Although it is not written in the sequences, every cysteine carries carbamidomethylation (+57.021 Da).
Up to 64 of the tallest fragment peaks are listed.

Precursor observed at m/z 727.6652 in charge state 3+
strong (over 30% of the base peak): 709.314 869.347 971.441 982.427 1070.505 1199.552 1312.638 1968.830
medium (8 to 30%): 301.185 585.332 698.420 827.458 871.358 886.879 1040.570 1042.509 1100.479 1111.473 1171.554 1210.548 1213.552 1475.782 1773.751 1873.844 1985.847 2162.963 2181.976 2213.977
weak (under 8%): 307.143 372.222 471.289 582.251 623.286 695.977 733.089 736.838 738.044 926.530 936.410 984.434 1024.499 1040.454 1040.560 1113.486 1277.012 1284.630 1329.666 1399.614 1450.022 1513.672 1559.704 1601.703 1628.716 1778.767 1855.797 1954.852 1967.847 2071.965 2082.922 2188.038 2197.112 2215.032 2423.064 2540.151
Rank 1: VLNDRDEEVELCSSVECK [fairly high]
Chemical formula: C87H145N25O36S2 | Calculated mass: 2179.9725 Da | Precursor mass error: +0.6 ppm | Share of listed intensity explained: 56% | Bond coverage: 8 of 17 | From protein: Clustered mitochondria protein homolog (Cluh, Q5SW19) | Position in protein: 535-552 | Neutral mass: 2179.974 Da | Stretches of unproven order: V1-L2, N3-E8, S14-E16, C17-K18
Annotated peaks: {"307.14": "y2", "709.31": "y6", "736.84": "b12++", "869.35": "y7", "971.44": "b8", "982.43": "y8", "1042.51": "a9", "1070.51": "b9", "1111.47": "y9", "1171.55": "a10", "1199.55": "b10", "1210.55": "y10", "1312.64": "b11", "1559.70": "b13", "1628.72": "b14-H2O", "1968.83": "y16"}

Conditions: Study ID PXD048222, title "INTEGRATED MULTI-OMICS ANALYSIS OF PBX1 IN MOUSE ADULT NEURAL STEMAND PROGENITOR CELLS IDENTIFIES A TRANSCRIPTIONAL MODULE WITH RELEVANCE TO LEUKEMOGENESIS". Sample: Mus musculus. Protein digestion was performed with trypsin. Recorded on timsTOF Pro 2. Multiply charged fragments may be listed at their singly charged m/z, since the data were charge-deconvoluted.